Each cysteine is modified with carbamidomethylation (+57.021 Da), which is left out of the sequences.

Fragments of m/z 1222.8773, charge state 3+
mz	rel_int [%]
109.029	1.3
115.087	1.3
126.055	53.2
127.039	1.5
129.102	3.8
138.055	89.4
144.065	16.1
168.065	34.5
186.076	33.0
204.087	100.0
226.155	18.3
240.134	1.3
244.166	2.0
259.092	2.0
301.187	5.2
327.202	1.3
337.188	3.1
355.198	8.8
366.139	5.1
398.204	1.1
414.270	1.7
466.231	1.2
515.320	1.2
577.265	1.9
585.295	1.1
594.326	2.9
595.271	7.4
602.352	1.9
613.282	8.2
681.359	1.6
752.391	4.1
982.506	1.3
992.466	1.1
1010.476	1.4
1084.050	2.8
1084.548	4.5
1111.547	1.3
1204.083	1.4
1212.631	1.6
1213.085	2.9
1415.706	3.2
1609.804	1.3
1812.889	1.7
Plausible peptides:
1. EEPKEPAASAPEAQANSTLGPK plus an N-glycan near 1445 Da; its composition is open: 90%
Fragment annotation:
244.166 → y2
301.187 → y3
414.270 → y4
515.320 → y5
602.352 → y6
1212.631 → y12
1609.804 → y17
982.506 → y20(2+)
259.092 → b2
613.282 → b5
1010.476 → b10
129.102 → y1-H2O
226.155 → y2-H2O
466.231 → b4-H2O
595.271 → b5-H2O
992.466 → b10-H2O
138.055 → oxonium HexNAc fragment
144.065 → oxonium HexNAc fragment
168.065 → oxonium HexNAc-2H2O
186.076 → oxonium HexNAc-H2O
204.087 → oxonium HexNAc
366.139 → oxonium HexHexNAc
1111.547 → Y0(2+)
1213.085 → Y1(2+)
240.134 → internal-PAA
337.188 → internal-EPK-H2O
355.198 → internal-EPK
398.204 → internal-PAASA
594.326 → internal-PKEPAA

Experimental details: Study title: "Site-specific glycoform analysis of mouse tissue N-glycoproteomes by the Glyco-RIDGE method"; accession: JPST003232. The material is from Mus musculus. The study maps site-specific N-glycoforms across six mouse tissues (kidney, liver, pancreas, spleen, stomach, testis) to compare glycan heterogeneity between tissues. It uses an MS1-based glycopeptide detection method (Glyco-RIDGE). Glycopeptides were desialylated and some were fractionated on reversed-phase (ODS) before LC-MS. Sample conditions: material: pancreas. Proteins were digested with trypsin. Spectra were acquired on LTQ Orbitrap Velos.